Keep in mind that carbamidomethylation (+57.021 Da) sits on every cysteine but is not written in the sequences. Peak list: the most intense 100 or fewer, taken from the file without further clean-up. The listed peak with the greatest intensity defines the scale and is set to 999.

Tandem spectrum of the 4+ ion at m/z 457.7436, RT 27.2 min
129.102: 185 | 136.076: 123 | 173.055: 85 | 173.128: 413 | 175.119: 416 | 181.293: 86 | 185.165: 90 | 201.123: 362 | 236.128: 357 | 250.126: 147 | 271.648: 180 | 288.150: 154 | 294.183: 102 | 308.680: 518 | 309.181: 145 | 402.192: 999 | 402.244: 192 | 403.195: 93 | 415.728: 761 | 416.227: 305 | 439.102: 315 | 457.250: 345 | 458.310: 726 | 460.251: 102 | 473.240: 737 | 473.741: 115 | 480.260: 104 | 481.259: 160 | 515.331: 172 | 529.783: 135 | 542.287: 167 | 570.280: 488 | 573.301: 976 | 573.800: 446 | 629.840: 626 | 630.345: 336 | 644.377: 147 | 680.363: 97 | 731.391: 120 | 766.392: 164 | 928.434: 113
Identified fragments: internal LS-CO = 173.128 | y1 = 175.119 | internal LS = 201.123 | b4++ = 250.126 | b2 = 288.150 | y5++ = 308.680 | y5++ isotope = 309.181 | b3 = 402.192 | b3 isotope = 403.195 | y7++ = 415.728 | y7++ isotope = 416.227 | y4 = 460.251 | y8++ = 473.240 | y8++ isotope = 473.741 | y9++ = 529.783 | a5 = 542.287 | b5 = 570.280 | y10++ = 573.301 | y10++ isotope = 573.800 | y11++ = 629.840 | y11++ isotope = 630.345
Leading candidate: MRNPALSIDVDRPTSR
Confidence in the match: 99%
Molecular formula: C75H130N26O25S | Calculated monoisotopic mass: 1826.9421 Da | Bonds covered: 11 of 15 | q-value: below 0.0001

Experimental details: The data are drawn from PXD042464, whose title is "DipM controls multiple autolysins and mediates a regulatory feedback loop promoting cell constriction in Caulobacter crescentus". The sample was prepared from Caulobacter vibrioides. The sample: strain: NA1000 derivative; material: cells; extract: anti-FLAG co-immunoprecipitation after formaldehyde crosslinking. The protease used was trypsin. Acquired on Q Exactive Plus with HCD.